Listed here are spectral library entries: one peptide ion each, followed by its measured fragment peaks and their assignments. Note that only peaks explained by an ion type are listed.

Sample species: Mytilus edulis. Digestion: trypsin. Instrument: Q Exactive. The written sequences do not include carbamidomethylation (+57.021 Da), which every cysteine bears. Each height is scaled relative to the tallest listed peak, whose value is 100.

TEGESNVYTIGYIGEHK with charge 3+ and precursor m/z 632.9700
136.075 67 imm. Y
147.112 14 y1
187.071 12 int(EG)
187.143 18 int(TI-CO)
197.128 5 int(TI-H2O)
202.081 15 int(SN)
203.102 56 a2
215.138 16 int(TI)
231.097 24 b2
266.160 17 y2-H2O
284.171 30 y2
288.118 5 b3
324.129 6 int(GEH)
470.237 33 y4
583.314 21 y5
600.220 6 b6-H2O
601.206 5 b6-NH3
717.304 15 b7
746.383 17 y6
785.393 13 y7-H2O
803.401 100 y7
916.484 37 y8
1017.535 44 y9
1162.587 15 y10-H2O
1180.598 47 y10
Confidence: 0.99

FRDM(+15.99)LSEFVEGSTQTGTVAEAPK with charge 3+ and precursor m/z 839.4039
212.102 8 int(TQ-H2O)
226.154 10 y2-H2O
229.118 8 int(VE)
230.113 10 int(TQ)
244.165 57 y2
315.201 33 y3
439.197 8 b7-H2O++
444.244 16 y4
515.282 37 y5
521.736 13 b8++
614.354 14 y6
679.321 18 b5
715.393 14 y7
748.334 10 b6-H2O
766.357 14 b6
772.419 69 y8
831.398 24 b7-CH4SO
873.465 89 y9
892.412 8 b16-H2O++
895.395 91 b7
978.463 26 b8-CH4SO
983.513 8 y10-H2O
984.502 24 y10-NH3
1001.520 30 y10
1014.469 17 a8
1042.463 100 b8
1077.532 19 b9-CH4SO
1102.576 21 y11
1113.537 20 a9
1141.533 49 b9
1189.613 13 y12
1206.573 20 b10-CH4SO
1246.618 28 y13
1263.591 15 b11-CH4SO
1270.579 26 b10
1327.582 18 b11
1350.630 9 b12-CH4SO
1375.659 16 y14
1396.611 9 b12-H2O
1414.609 11 b12
Confidence: 0.99

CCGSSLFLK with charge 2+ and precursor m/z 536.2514
84.081 46 imm. K-NH3
86.097 100 imm. L/I
120.081 47 imm. F
129.102 56 y1-H2O
130.086 37 y1-NH3
133.043 55 a1
147.112 52 y1
242.185 7 y2-H2O
260.196 30 y2
293.072 5 a2
321.066 11 b2
348.190 7 int(SLF)
378.089 6 b3
407.264 23 y3
520.346 5 y4
607.381 12 y5
647.222 6 b6-H2O
694.411 15 y6
751.433 47 y7
911.461 15 y8
Confidence: 0.99

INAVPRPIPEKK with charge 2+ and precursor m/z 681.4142
101.107 10 imm. K
129.102 100 y1-H2O
130.086 35 y1-NH3
147.112 68 y1
228.133 44 b2
275.207 18 y2
299.169 78 b3
501.302 14 y4
833.528 17 a8
861.516 29 b8
964.596 67 y8
1087.609 35 b10
1215.712 14 b11
Confidence: 0.99

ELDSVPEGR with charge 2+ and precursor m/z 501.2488
70.065 26 imm. P
72.081 17 imm. V
84.045 11 imm. E-H2O
86.097 55 imm. L/I
88.040 10 imm. D
102.055 11 a1
112.087 4 imm. R-NH3
158.092 4 y1-NH3
175.070 6 int(DS-CO)
175.118 26 y1
185.055 5 int(DS-H2O)
197.128 30 int(VP)
199.107 4 int(PE-CO)
201.122 6 int(LD-CO)
203.065 7 int(DS)
215.138 38 a2
225.122 21 b2-H2O
227.101 7 int(PE)
229.117 4 int(LD)
229.622 5 y4++
232.140 29 y2
243.133 6 b2
284.123 4 int(PEG)
340.150 9 b3-H2O
361.180 5 y3
427.182 10 b4-H2O
441.207 11 y4-NH3
458.234 100 y4
557.302 7 y5
644.334 24 y6
759.354 31 y7
Confidence: 0.99

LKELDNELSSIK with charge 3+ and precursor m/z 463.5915
102.055 33 imm. E
129.102 95 y1-H2O
130.086 35 y1-NH3
147.112 54 y1
242.185 16 b2
260.196 27 y2
347.227 20 y3
371.228 18 b3
416.249 9 y4-H2O
434.259 100 y4
484.310 8 b4
486.255 6 int(KELD)
547.343 53 y5
599.338 14 b5
658.370 8 y6-H2O
676.390 10 y6
825.394 6 b7-NH3
842.418 10 b7
Confidence: 0.99